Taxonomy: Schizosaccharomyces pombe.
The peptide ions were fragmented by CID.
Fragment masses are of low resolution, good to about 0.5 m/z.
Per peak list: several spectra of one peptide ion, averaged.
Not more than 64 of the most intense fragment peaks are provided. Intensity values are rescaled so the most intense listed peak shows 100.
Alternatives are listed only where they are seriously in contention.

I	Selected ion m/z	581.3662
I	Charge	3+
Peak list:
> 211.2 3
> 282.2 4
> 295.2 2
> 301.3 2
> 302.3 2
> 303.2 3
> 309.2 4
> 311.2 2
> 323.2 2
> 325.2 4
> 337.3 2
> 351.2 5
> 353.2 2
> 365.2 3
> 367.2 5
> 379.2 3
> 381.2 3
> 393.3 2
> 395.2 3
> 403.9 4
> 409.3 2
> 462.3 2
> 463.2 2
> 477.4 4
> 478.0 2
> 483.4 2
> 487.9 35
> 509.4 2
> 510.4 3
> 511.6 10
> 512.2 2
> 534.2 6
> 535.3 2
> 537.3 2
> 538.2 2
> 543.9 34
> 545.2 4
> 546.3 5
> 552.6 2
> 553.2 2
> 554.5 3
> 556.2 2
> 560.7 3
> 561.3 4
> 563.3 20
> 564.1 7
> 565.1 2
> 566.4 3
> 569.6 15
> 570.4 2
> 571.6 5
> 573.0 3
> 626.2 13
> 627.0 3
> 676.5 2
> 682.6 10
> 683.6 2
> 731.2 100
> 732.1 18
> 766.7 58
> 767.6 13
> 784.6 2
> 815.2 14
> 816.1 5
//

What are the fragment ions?
477.4 y8^2+, 569.6 y10^2+ +AL, 626.2 y11^2+ +L, 682.6 y12^2+ +L, 731.2 y13^2+ +P, 487.9 y13^3+, 766.7 y14^2+ +A, 511.6 y14^3+, 815.2 y15^2+ +P, 211.2 b2 +LP, 282.2 b3 +A, 379.2 b4 +P, 784.6 b15^2+, 543.9 y15^3+ or b11-H2O^2+

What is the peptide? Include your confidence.
LPAPLLALFAPRPPLR, confident, 99%

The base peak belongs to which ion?
m/z: 731.2 | Ion: y13^2+ | Description: the last 13 residues (PLLALFAPRPPLR), charge 2+

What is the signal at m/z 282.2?
The ion at m/z 282.2 is b3, corresponding to the first 3 residues (LPA), charge 1+.

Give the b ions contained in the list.
b2, b3, b4 and b15.

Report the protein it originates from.
U1 small nuclear ribonucleoprotein 70 kDa homolog (usp101, O13829), residues 5 to 20.